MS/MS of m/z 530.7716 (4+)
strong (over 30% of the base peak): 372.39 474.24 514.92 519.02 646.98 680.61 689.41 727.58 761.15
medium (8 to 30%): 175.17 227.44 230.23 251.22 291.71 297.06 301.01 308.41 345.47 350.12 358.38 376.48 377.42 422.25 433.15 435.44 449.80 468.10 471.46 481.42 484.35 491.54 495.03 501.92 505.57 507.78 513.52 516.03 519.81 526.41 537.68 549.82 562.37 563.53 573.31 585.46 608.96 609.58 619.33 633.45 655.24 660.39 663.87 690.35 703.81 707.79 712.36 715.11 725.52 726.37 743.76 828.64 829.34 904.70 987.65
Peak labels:
mz,ion
175.17,y1
251.22,b2++
372.39,b4++
471.46,y8++
474.24,y4-NH3
526.41,prec-H2O++++
562.37,y5
646.98,b9++
689.41,y12++
703.81,b10++
715.11,y6
726.37,b4-NH3
Top candidate: (+229.16)-DRLEPPELILDANMAR with a calcium ion in place of two protons (+37.947 Da); the site is not settled - fairly high
Protein's organism: Mus musculus | Precursor neutral mass: 2119.057 Da

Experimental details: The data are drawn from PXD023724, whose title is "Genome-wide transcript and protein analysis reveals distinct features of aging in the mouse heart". Organism(s): Mus musculus. Digestion: trypsin. Fragmentation: CID; instrument: Orbitrap Fusion. Fragments were measured at unit resolution, so match them within 0.5 m/z.